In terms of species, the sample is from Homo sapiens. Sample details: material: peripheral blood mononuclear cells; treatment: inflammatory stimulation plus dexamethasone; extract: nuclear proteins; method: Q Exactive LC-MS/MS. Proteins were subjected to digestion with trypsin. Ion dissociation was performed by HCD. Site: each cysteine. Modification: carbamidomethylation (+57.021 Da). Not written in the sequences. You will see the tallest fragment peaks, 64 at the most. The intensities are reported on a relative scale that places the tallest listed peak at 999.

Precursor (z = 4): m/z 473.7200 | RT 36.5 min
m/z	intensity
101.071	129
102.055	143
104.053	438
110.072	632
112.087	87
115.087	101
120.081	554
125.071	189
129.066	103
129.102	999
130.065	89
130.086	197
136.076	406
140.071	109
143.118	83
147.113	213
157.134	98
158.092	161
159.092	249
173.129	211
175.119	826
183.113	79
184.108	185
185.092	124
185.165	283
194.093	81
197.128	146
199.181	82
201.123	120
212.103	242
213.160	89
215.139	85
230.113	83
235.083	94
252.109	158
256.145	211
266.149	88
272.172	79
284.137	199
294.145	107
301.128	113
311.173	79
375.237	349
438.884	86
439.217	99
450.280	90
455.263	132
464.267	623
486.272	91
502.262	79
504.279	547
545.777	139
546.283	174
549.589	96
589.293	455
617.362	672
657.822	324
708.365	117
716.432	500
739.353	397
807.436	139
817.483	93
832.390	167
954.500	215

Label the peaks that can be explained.
y1: 175.119
y8++: 502.262
y9++: 545.777
y10++: 589.293
y11++: 657.822
y11+++: 438.884
y12++: 739.353
y13++: 832.390
y1-NH3: 158.092
E immonium: 102.055
M immonium: 104.053
H immonium: 110.072
R-NH3 immonium: 112.087
Y immonium: 136.076
W immonium: 159.092
y11+++ M+1: 439.217
y9++ M+1: 546.283

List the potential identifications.
MPWYHSSLTREEAER [0.90]

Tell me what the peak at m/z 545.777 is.
The identity of the m/z 545.777 peak is y9++: the last 9 residues (SLTREEAER), charge 2+.